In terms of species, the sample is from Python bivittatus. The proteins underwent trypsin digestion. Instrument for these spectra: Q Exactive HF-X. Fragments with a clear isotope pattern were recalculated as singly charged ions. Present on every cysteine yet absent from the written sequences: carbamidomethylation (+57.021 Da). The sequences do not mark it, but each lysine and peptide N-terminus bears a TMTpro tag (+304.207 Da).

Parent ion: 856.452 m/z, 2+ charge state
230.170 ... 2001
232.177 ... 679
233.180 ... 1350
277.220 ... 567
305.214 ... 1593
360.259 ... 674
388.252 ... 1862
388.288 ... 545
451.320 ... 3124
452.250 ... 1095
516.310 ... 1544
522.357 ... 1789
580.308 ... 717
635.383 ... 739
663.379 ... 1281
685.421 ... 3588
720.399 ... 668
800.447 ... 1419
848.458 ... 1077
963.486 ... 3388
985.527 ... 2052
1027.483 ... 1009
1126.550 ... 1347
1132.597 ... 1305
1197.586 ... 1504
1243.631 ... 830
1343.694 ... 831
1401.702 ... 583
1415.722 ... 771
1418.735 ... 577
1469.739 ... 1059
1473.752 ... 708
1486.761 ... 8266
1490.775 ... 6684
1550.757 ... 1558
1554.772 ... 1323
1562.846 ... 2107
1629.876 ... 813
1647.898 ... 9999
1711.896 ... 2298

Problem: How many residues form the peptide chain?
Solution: The peptide has 9 residues.

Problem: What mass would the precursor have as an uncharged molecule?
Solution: Applying (m/z − 1.00728) × 2 yields 1710.889 Da.

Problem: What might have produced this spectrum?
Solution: M(ox)QFGQDYAK (99%)

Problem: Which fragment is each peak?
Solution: tag ion = 305.214, y1 = 451.320, b1 = 452.250, b2-CH4SO = 516.310, y2 = 522.357, b2 = 580.308, b3-CH4SO = 663.379, y3 = 685.421, b4-CH4SO = 720.399, y4 = 800.447, b5-CH4SO = 848.458, b6-CH4SO = 963.486, y6 = 985.527, b6 = 1027.483, b7-CH4SO = 1126.550, y7 = 1132.597, b8-CH4SO = 1197.586, y8-NH3 = 1243.631, precursor = 1711.896